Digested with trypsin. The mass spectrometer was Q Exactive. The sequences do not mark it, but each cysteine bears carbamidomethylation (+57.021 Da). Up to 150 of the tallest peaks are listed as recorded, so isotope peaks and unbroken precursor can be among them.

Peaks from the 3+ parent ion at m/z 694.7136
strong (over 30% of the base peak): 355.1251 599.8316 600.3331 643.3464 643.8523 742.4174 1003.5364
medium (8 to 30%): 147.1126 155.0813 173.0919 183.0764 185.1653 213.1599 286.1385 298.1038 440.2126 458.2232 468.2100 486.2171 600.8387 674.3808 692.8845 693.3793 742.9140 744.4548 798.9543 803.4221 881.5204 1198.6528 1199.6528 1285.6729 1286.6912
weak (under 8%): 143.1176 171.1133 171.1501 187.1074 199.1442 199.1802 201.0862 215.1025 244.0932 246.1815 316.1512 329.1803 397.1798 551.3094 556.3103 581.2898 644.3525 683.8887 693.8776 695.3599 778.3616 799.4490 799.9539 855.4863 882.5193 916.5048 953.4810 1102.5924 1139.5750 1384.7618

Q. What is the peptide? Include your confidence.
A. {"EADGLIVVSPGYHGALSGLVK": "99%"}

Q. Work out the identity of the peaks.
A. 599.83 y12 2+, 643.35 y13 2+, 600.33 y12 2+ isotope, 355.13 b4-H2O, 643.85 y13 2+ isotope, 742.42 y15 2+, 468.21 b5-H2O, 1198.65 y12, 744.45 y8, 173.09 a2, 692.88 y14 2+, 798.95 y16 2+, 183.08 b2-H2O, 213.16 int IV, 1199.65 y12 isotope, 458.22 a5, 147.11 y1, 185.17 int IV-CO, 1285.67 y13, 486.22 b5, 742.91 y15 2+ isotope, 155.08 int PG, 881.52 y9, 286.14 int DGL, 600.84 y12 2+ 2nd isotope, 298.10 b3-H2O, 799.95 y16 2+ 2nd isotope, 1384.76 y14, 882.52 y9 isotope, 199.14 int VV, 246.18 y2, 683.89 y14-H2O 2+, 171.15 int VV-CO, 644.35 y13 2+ 2nd isotope, 187.11 int VS, 799.45 y16 2+ isotope, 855.49 y17 2+, 244.09 int ADG, 201.09 b2, 329.18 int GALS, 551.31 y11 2+, 143.12 int GL-CO, 581.29 b6-H2O, 171.11 int GL

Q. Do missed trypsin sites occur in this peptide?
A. None.

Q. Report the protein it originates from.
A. FMN reductase (RAM_45520, A0A9R0P7B1), residues 65 to 85.

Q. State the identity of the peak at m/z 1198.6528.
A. m/z 1198.6528: y12, the last 12 residues (PGYHGALSGLVK), charge 1+.

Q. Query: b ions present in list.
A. b2 and b5.